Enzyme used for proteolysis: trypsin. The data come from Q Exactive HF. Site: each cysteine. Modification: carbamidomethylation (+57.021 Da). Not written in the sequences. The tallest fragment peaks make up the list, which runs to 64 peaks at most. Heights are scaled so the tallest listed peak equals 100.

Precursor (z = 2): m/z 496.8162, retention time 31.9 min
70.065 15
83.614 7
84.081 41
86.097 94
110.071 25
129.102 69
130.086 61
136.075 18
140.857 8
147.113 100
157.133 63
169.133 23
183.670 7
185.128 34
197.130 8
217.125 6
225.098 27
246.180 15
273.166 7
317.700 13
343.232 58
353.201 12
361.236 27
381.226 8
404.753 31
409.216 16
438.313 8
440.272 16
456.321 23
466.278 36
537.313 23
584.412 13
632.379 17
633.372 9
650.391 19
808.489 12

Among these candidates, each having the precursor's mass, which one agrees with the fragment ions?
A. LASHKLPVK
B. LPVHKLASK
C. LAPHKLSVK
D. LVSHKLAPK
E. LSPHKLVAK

Option A. Ion types: b and y; matched: 13 for A, 2 for B, 6 for C, 2 for D and 2 for E.

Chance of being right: 0.99
Peak identities:
mz,ion
70.065,immonium P
84.081,immonium K-NH3
86.097,immonium L/I
110.071,immonium H
129.102,y1-H2O
130.086,y1-NH3
147.113,y1
157.133,a2
185.128,b2
225.098,internal-SH
246.180,y2
343.232,y3
361.236,y6++
404.753,y7++
409.216,b4
440.272,y8++
456.321,y4
466.278,internal-SHKL
537.313,b5
584.412,y5
632.379,b6-H2O
633.372,b6-NH3
650.391,b6
808.489,y7